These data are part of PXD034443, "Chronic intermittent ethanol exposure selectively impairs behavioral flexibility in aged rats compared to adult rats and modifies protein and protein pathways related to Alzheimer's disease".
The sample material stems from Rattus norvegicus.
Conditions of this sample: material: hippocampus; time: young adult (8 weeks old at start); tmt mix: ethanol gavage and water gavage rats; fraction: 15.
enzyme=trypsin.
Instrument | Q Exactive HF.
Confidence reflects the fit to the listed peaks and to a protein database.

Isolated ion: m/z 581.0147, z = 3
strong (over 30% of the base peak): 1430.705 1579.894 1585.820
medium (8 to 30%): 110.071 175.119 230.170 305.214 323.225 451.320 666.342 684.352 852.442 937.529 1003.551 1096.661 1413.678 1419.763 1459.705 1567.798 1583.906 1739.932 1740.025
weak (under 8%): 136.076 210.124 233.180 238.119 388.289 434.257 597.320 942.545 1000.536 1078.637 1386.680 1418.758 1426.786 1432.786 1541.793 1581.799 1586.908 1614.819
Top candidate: [+304.2071]-TSGITC[+57.0215]IK[+304.2071]PR
Match confidence: 60%
Precursor neutral mass: 1740.022 Da
Fragment assignments:
  175.119 y1 +R
  1078.637 y6
  305.214 whole tag